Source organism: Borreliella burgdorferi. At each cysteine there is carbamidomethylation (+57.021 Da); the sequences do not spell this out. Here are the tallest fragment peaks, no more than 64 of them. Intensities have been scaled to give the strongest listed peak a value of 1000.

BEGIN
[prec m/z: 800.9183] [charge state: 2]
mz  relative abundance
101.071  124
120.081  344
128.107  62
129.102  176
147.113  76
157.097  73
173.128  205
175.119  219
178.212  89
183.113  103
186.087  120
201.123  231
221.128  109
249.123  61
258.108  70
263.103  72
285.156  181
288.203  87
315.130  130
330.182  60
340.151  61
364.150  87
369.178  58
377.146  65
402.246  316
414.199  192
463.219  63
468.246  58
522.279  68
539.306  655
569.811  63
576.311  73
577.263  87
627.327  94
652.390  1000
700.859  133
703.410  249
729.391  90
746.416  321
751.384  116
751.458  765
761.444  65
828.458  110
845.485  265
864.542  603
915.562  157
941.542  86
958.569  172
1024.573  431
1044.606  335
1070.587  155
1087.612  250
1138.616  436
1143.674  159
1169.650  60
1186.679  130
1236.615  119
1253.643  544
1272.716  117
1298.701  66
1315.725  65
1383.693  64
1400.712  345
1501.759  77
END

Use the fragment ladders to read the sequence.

The precursor at m/z 800.9183, charge 2+, has a neutral mass of 1599.822 Da.

Here is the y series, read from the C-terminus and starting from water plus a proton (19.018):
y1 175.119: +156.101 = R
y2 288.203: +113.084 = L/I
y3 402.246: +114.043 = N
y4 539.306: +137.060 = H
y5 652.390: +113.084 = L/I
y6 751.458: +99.068 = V
y7 864.542: +113.084 = L/I
y8 1024.573: +160.031 = C(+57.02)
y9 1138.616: +114.043 = N
y10 1253.643: +115.027 = D
y11 1400.712: +147.069 = F
y12 1501.759: +101.047 = T
Last y -> MH+ (whole peptide): 99.07 = V

The b-ion series, read from the N-terminus, with a start of 1.007 (one proton):
b2 201.123: +200.116 = a gap, perhaps L/I + S, or T + V
b4 463.219: +262.096 = a gap, perhaps D + F, or M + M
b5 577.263: +114.044 = N

The peptide matched here is VTFDNCLVLHNIR; its mass is calculated as 1599.819 Da. The steps do not tell L from I, so the letters chosen there are not shown by the ladders.

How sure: 99%
Annotation: 175.119 y1; 288.203 y2; 402.246 y3; 539.306 y4; 652.390 y5; 751.458 y6; 864.542 y7; 1024.573 y8; 1138.616 y9; 569.811 y9^2; 1253.643 y10; 627.327 y10^2; 1400.712 y11; 700.859 y11^2; 1501.759 y12; 751.384 y12^2; 201.123 b2; 463.219 b4; 577.263 b5; 522.279 y4-17; 1236.615 y10-17; 1383.693 y11-17; 183.113 b2-18; 330.182 b3-18; 173.128 a2; 221.128 internal TF-28; 249.123 internal TF; 263.103 internal FD; 364.150 internal TFD; 377.146 internal FDN; 120.081 imm F